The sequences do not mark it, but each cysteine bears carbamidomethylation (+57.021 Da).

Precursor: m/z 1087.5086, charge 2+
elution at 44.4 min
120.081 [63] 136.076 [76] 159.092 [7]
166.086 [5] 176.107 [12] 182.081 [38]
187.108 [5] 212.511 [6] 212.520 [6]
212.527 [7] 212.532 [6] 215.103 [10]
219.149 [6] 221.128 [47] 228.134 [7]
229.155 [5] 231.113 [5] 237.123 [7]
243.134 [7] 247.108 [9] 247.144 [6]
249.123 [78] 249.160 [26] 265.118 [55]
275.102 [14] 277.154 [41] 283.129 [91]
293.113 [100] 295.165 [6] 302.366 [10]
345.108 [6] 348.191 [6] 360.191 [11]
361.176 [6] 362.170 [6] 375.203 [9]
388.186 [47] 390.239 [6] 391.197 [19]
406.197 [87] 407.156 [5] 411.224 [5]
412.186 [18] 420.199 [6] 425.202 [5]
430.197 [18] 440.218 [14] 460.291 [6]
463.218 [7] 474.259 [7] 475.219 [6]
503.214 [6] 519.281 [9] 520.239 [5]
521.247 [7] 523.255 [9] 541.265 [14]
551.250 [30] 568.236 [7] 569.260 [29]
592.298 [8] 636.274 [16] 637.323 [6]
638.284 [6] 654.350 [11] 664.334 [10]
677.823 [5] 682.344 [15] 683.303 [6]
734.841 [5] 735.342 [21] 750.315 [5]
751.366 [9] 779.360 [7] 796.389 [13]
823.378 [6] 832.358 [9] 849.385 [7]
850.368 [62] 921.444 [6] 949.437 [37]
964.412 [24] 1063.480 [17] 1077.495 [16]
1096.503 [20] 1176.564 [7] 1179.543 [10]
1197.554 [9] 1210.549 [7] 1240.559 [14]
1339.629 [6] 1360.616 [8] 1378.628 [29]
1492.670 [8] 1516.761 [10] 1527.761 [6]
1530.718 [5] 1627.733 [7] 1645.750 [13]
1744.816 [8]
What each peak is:
- y(1), 182.081
- y(2), 283.129
- y(3), 430.197
- y(9), 1096.503
- y(12), 1378.628
- y(13), 1492.670
- b(2), 293.113
- b(3), 406.197
- b(4), 569.260
- b(5), 682.344
- b(6), 796.389
- b(13), 1530.718
- b(14), 1645.750
- b(14)²⁺, 823.378
- b(15), 1744.816
- y(3)-H2O, 412.186
- y(12)-H2O, 1360.616
- b(2)-H2O, 275.102
- b(3)-H2O, 388.186
- b(4)-H2O, 551.250
- b(5)-H2O, 664.334
- b(6)-NH3, 779.360
- b(14)-H2O, 1627.733
- a(2), 265.118
- a(4), 541.265
- a(5), 654.350
- int(DV-CO), 187.108
- int(DV), 215.103
- int(VF-CO), 219.149
- int(FT-CO), 221.128
- int(LN), 228.134
- int(FT-H2O), 231.113
- int(VF), 247.144
- int(FT), 249.123
- int(YL-CO), 249.160
- int(YL), 277.154
- int(VFT), 348.191
- int(DVF), 362.170
- int(LYL), 390.239
- int(YLN), 391.197
- int(PGQH), 420.199
- int(YLY), 440.218
- int(DVFT), 463.218
- int(PGQHT), 521.247
- int(PGQHTD), 636.274
- immonium F, 120.081
- immonium Y, 136.076
Best candidate: EYLYLNPGQHTDVDVFTY (prob. 99%)
PTMs: none | Chemical formula: C101H140N22O32 | Precursor error: +1.0 ppm | Matched intensity: 69% | Cleavages seen: 11 of 17 | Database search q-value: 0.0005 | Neutral mass: 2173.003 Da | Specificity: one end was not made by the enzyme | Order not shown by the fragments: E1-Y2, P7-Q9, H10-V13

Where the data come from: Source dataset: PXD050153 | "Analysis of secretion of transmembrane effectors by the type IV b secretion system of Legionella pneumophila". The sample material stems from Legionella pneumophila. Enzyme: trypsin. Instrument and fragmentation method: Q Exactive, HCD.